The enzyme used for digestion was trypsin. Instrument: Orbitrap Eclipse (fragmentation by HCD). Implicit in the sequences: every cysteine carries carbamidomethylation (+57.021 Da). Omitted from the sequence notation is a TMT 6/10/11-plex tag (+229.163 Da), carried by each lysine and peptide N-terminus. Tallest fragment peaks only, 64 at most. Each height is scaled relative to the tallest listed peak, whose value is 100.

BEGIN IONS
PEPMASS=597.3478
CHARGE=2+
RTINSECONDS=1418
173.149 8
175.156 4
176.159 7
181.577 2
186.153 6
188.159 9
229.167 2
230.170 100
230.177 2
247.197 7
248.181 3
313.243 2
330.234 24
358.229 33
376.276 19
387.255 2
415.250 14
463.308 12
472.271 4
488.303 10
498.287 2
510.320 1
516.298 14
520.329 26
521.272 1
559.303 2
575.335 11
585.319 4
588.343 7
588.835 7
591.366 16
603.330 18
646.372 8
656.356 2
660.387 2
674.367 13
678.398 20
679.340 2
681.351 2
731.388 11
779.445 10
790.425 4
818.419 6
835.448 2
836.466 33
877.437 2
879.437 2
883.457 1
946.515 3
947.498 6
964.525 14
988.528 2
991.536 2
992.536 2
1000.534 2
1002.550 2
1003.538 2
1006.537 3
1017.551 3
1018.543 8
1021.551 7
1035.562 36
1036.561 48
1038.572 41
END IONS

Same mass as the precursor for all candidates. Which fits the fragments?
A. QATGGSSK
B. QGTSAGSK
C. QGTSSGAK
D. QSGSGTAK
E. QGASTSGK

Candidate B. The counts of b and y ions that match are 6 for A, 14 for B, 10 for C, 4 for D and 8 for E.

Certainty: almost certain, 99%
Fragment matches:
tag ion: 230.170
a1: 330.234
b1: 358.229
y1: 376.276
a2: 387.255
b2: 415.250
y2: 463.308
a3: 488.303
b3-H2O: 498.287
b3: 516.298
y3: 520.329
a4: 575.335
b4-H2O: 585.319
precursor-H2O^2+: 588.343
precursor-NH3^2+: 588.835
y4: 591.366
b4: 603.330
a5: 646.372
b5-H2O: 656.356
y5-H2O: 660.387
b5: 674.367
y5: 678.398
b6: 731.388
y6: 779.445
a7: 790.425
b7: 818.419
y7: 836.466